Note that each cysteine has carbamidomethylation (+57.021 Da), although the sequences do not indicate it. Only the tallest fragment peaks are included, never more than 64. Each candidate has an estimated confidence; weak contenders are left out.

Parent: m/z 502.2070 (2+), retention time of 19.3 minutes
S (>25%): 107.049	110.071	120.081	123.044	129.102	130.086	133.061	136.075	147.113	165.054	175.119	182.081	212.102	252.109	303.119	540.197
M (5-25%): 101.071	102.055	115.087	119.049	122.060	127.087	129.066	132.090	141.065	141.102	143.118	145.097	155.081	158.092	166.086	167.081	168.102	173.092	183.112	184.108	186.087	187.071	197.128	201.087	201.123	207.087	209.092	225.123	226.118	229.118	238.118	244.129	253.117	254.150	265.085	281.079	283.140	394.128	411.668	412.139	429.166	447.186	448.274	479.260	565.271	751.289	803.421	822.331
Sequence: HNCQPNAY 98%
PTMs: only the fixed ones
Calculated mass: 1002.3978 Da
Backbone bonds with an ion: 5 of 7
Measured neutral mass: 1002.399 Da
Peptide ends: one end was not made by the enzyme
Ions assigned:
  101.07 imm(Q)
  110.07 imm(H)
  136.08 imm(Y)
  182.08 y1
  252.11 b2
  253.12 y2
  283.14 PNA internal
  394.13 b3-H2O
  411.67 b7^2+
  412.14 b3
  447.19 y4-NH3
  540.20 b4
  751.29 b6
  822.33 b7

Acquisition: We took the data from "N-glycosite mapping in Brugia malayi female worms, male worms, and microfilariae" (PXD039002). Source species: Brugia malayi. Conditions of this sample: material: microfilariae; time: microfilariae; treatment: PNGase F deglycosylation in 18O water; extract: total tryptic peptides (no enrichment). Digestion protease: trypsin. Precursors were fragmented using HCD; instrument: Q Exactive.